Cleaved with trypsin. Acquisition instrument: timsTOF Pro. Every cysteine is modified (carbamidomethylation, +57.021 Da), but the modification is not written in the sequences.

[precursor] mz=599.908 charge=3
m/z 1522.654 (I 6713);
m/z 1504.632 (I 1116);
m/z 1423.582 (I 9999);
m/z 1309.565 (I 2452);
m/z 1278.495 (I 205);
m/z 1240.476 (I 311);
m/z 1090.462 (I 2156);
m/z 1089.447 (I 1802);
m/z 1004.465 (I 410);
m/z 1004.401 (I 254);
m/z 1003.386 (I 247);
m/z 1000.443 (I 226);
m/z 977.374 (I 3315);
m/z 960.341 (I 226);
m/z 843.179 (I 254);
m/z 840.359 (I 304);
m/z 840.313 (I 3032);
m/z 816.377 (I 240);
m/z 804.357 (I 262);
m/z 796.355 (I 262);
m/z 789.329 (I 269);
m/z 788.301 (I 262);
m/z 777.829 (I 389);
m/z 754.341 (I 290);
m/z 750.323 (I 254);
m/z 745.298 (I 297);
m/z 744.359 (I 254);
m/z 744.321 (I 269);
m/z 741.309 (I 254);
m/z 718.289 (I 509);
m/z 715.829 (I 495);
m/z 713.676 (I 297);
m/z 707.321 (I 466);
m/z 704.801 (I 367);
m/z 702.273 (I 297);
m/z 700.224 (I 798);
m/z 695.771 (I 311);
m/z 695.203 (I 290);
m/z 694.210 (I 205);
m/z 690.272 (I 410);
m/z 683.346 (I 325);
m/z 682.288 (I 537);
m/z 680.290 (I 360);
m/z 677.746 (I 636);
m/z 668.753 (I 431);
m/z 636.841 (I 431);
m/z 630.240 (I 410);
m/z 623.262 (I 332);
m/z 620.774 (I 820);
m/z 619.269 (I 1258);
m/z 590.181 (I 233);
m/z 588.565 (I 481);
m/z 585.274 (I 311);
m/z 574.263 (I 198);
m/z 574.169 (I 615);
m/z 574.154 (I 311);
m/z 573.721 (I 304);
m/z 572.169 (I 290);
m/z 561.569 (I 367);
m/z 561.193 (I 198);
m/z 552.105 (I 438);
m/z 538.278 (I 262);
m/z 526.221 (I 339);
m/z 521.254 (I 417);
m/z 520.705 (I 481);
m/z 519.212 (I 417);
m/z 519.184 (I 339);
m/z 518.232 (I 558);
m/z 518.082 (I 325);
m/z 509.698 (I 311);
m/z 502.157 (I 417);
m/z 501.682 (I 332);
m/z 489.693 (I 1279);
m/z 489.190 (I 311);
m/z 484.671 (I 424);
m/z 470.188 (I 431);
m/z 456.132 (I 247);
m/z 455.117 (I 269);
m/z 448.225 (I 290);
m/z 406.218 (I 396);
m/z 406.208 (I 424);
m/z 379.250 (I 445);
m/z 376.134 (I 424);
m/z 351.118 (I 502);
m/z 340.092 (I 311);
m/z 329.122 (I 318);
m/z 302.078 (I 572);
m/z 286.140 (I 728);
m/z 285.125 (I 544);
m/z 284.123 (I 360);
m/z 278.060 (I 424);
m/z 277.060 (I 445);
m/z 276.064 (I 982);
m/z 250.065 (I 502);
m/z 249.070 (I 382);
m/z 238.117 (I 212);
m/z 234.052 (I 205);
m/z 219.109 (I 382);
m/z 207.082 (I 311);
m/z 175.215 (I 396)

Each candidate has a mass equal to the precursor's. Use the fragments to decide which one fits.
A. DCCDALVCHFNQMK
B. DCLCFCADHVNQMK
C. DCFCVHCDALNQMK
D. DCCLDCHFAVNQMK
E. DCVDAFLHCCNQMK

Answer E: DCVDAFLHCCNQMK. Series b and y, matched ions: 4 for A, 4 for B, 4 for C, 4 for D and 12 for E.

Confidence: secure
Peak assignments: y3 (406.208), y5 (680.290), y6 (840.313), y7 (977.374), y7(2+) (489.190), y8 (1090.462), y9(2+) (619.269), y11 (1423.582), y12 (1522.654), y13(3+) (561.569), b2 (276.064), b5 (561.193), b10 (1278.495), y7-17 (960.341), y12-18 (1504.632), int(VDA) (286.140), int(HCCN) (572.169)